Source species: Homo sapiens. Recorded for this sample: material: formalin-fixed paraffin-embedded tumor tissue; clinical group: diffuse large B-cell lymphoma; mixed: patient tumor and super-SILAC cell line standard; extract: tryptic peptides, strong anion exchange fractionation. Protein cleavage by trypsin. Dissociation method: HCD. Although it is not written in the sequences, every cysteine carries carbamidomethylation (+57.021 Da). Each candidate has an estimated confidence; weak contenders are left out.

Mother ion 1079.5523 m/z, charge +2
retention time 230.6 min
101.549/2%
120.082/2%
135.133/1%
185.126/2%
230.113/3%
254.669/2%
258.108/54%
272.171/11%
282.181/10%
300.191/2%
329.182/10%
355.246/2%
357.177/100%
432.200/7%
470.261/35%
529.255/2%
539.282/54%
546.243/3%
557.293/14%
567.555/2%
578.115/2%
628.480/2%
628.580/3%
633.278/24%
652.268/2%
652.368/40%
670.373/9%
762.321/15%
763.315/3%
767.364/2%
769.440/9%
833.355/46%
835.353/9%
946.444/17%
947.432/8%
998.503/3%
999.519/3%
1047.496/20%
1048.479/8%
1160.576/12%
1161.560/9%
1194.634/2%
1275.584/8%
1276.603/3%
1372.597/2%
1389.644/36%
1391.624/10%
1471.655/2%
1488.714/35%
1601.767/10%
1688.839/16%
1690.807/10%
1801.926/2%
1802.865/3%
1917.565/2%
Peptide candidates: {"(carb)-DVVLSIVNDLTIAESNCPR": "probable"}
Formula: C90H152N26O33S
Calculated mass: 2157.0736 Da
Bonds covered: 16 of 18
Protein's organism: Homo sapiens
Order taken from the database: D1-V2, P18-R19
Interpreted peaks: 185.13 (IA internal), 230.11 (a2), 258.11 (b2), 272.17 (y2), 282.18 (VLS-H2O internal), 300.19 (VLS internal), 329.18 (a3), 357.18 (b3), 432.20 (y3), 470.26 (b4), 539.28 (b5-H2O), 546.24 (y4), 557.29 (b5), 633.28 (y5), 652.37 (b6-H2O), 670.37 (b6), 762.32 (y6), 769.44 (b7), 833.36 (y7), 946.44 (y8), 998.50 (b9), 1047.50 (y9), 1160.58 (y10), 1194.63 (b11-H2O), 1275.58 (y11), 1372.60 (y12-NH3), 1389.64 (y12), 1488.71 (y13), 1601.77 (y14), 1688.84 (y15), 1801.93 (y16)